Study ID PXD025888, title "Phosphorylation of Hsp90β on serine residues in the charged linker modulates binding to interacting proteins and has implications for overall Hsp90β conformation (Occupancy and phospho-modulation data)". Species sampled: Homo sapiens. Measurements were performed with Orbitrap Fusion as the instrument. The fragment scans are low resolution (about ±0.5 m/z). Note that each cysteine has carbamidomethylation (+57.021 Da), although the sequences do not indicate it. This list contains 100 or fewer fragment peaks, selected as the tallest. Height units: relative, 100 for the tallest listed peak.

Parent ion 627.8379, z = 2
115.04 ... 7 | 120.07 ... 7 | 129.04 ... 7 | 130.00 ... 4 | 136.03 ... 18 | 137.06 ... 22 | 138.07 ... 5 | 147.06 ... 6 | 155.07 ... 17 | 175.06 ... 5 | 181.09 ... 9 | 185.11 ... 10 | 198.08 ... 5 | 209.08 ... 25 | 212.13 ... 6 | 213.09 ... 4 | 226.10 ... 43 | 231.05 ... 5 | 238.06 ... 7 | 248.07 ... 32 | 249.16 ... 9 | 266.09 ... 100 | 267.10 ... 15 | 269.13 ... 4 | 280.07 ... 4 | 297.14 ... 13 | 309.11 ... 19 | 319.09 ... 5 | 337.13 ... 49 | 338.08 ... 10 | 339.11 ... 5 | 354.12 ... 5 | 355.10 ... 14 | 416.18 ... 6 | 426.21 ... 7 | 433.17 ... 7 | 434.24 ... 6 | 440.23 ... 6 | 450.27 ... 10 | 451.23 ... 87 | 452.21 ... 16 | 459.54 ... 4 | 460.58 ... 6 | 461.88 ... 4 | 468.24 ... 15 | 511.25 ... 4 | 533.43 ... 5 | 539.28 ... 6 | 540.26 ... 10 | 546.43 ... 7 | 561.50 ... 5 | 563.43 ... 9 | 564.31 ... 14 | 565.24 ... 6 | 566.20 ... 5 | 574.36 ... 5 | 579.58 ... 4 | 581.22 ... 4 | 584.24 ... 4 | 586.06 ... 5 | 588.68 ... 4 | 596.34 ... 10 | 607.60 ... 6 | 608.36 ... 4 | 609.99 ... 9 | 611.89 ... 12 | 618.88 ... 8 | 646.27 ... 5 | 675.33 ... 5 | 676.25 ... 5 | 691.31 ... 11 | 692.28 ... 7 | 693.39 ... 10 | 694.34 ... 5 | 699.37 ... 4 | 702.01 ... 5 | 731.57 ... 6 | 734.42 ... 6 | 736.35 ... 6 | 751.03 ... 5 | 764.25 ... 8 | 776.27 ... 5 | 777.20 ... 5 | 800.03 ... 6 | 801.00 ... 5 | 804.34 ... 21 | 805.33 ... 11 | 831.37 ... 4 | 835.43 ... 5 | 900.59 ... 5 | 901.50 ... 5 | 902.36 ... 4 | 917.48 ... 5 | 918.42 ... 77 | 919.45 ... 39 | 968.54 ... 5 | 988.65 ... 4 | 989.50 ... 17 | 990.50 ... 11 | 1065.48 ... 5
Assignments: 129.04 b2, 137.06 y1-H2O, 155.07 y1, 209.08 y2-NH3, 226.10 y2, 238.06 a3, 248.07 b3-H2O, 266.09 b3, 309.11 a4, 319.09 b4-H2O, 337.13 b4, 354.12 y3, 416.18 b5-H2O, 433.17 y4-H2O, 451.23 y4, 452.21 y4 13C, 564.31 y5, 565.24 y5 13C, 675.33 y6-H2O, 691.31 b7, 693.39 y6, 694.34 y6 13C, 804.34 b8, 805.33 b8 13C, 918.42 y8, 919.45 y8 13C, 989.50 y9, 990.50 y9 13C
Putative peptide: GAHAPQELPQAK[Label:13C(6)15N(2)]
How sure: secure
Not ruled out: none close
PTMs: a heavy SILAC label on K12
Chemical formula: C48[13C]6H87N15[15N]2O17
Mass error: +0.4 ppm
Intensity explained: 59%
From protein: Hypermethylated in cancer 2 protein (HIC2, Q96JB3)